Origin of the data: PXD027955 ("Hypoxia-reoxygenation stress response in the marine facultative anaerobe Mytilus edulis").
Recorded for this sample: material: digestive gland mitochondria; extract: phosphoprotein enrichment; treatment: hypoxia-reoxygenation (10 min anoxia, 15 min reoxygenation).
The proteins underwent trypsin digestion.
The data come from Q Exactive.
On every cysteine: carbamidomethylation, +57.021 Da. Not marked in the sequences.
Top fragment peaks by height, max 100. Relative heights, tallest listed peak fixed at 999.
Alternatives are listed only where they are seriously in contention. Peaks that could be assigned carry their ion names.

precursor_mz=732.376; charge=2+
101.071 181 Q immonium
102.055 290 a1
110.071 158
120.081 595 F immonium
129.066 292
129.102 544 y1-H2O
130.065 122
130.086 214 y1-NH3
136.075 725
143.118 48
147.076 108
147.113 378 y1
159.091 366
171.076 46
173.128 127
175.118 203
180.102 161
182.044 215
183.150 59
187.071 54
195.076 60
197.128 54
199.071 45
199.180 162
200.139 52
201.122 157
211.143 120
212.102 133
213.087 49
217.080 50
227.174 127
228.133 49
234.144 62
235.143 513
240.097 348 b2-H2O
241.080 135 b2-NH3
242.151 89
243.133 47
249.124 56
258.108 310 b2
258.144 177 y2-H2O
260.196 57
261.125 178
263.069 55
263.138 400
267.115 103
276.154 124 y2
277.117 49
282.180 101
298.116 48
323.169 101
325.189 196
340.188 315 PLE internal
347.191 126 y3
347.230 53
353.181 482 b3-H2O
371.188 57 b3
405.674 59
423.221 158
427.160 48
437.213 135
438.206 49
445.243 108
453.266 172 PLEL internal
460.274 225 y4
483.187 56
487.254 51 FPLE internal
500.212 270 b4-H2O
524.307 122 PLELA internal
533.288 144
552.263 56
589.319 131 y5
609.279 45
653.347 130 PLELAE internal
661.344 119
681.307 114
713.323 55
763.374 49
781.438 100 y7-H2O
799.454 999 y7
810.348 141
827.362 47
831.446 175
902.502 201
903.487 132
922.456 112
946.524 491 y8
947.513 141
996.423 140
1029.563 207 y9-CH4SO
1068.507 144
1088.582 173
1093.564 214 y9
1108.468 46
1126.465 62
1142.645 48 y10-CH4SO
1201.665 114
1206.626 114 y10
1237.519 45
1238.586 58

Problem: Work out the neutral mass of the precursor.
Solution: (m/z − 1.00728) × 2 = 1462.737 Da.

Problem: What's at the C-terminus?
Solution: Lysine (K)

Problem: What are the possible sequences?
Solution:
#1 EQIM[+15.9949]FPLELAEK: near certain, 99%

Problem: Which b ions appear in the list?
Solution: b2 and b3.

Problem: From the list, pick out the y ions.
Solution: y1, y2, y3, y4, y5, y7, y8, y9 and y10.